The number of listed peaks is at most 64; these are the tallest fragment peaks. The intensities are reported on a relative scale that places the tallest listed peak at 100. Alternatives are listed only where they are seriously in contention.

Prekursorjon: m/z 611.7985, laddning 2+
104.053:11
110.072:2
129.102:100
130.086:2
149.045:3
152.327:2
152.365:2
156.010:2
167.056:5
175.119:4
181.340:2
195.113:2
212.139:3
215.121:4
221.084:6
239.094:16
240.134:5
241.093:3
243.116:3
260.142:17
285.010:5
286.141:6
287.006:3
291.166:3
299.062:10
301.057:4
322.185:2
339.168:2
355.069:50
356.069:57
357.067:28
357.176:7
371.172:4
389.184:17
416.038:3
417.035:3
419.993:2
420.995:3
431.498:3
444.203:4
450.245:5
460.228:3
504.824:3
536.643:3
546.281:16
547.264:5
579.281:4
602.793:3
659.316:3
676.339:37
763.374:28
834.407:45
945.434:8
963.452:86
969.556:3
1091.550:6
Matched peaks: 175.12 y1 +R; 322.19 y2 +F; 450.25 y3 +Q; 579.28 y4 +E; 676.34 y5 +P; 763.37 y6 +S; 834.41 y7 +A; 963.45 y8 +E; 1091.55 y9 +K; 546.28 y9^2; 260.14 b2 +MK; 389.18 b3 +E; 460.23 b4 +A; 547.26 b5 +S; 659.32 y5-17; 945.43 y8-18; 243.12 b2-17; 371.17 b3-18; 602.79 p-18^2; 104.05 imm M
Call: MKEASPEQFR, 99%
Mods: none | Formula: C52H83N15O17S | Calculated monoisotopic mass: 1221.5812 Da | Mass error: +1.0 ppm | Explained intensity: 46% | Bonds covered: 9 of 9 | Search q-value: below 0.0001 | Source protein: Metal-dependent carboxypeptidase (BATR1942_08895, A0ABN3ZD92) | Protein positions: 319-328 | Protein's organism: Bacillus atrophaeus | Order taken from the database: none

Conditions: The sample derives from Bacillus atrophaeus ATCC 9372. Sample conditions: strain: ATCC 9372; material: spores; extract: SDS-PAGE single band, trypsin digest. Proteins were digested with trypsin. These spectra were measured on Q Exactive HF.